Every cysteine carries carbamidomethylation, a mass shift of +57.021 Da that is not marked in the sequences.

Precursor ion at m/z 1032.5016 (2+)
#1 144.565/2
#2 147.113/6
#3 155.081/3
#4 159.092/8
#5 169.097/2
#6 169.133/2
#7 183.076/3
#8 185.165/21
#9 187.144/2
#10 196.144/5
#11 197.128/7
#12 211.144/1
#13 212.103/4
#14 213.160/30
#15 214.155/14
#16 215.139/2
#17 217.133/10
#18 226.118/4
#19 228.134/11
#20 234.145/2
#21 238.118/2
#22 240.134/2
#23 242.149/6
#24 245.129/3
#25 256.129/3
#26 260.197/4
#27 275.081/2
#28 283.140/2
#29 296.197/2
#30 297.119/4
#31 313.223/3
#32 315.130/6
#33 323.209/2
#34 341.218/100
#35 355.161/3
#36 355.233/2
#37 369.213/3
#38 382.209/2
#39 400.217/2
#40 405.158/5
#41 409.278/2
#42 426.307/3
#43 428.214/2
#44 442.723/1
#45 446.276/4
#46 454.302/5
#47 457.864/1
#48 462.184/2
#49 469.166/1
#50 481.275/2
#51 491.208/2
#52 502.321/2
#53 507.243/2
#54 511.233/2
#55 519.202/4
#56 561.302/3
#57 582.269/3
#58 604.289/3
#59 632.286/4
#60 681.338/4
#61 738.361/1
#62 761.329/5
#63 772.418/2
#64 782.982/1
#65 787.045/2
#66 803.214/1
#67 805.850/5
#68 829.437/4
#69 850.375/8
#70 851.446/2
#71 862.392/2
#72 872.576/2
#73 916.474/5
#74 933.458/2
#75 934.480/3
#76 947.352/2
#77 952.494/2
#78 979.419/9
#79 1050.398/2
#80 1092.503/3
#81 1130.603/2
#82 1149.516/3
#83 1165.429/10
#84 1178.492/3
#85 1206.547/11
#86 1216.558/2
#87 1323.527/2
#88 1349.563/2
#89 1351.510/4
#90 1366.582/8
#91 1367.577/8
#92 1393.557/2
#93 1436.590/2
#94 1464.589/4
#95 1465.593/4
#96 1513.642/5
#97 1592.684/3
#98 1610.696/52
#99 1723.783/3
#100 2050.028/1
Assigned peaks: 147.113 y1 +K, 260.197 y2 +I, 446.276 y3 +W, 561.302 y4 +D, 850.375 y6 +CE, 979.419 y7 +E, 1092.503 y8 +I, 1149.516 y9 +G, 1206.547 y10 +G, 1366.582 y11 +C, 1513.642 y12 +F, 1610.696 y13 +P, 805.850 y13 2+, 1723.783 y14 +I, 862.392 y14 2+, 213.160 b2 +IV, 341.218 b3 +Q, 454.302 b4 +I, 1592.684 y13-H2O, 323.209 b3-H2O, 185.165 a2, 313.223 a3, 426.307 a4, 211.144 internal IP, 214.155 internal QI-CO, 217.133 internal PF-CO, 228.134 internal VQ, 242.149 internal QI, 245.129 internal PF, 275.081 internal CGG, 405.158 internal PFC, 462.184 internal PFCG, 519.202 internal PFCGG, 632.286 internal PFCGGI, 159.092 imm W, 1367.577 y11 iso1
Rank 1: IVQIPFCGGIECEDWIK
Confidence in the match: firm
Chemical formula: C93H142N22O27S2; Bonds covered: 14 of 16; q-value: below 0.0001; Protein: Bifunctional glutamate/proline--tRNA ligase (eprs1, A0A8C4NRT5); Taxon: Dicentrarchus labrax

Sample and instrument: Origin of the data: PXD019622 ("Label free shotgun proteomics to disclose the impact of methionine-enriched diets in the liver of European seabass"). The sample analysed here came from Dicentrarchus labrax. The peptides come from proteins digested with trypsin. The instrument used was Q Exactive.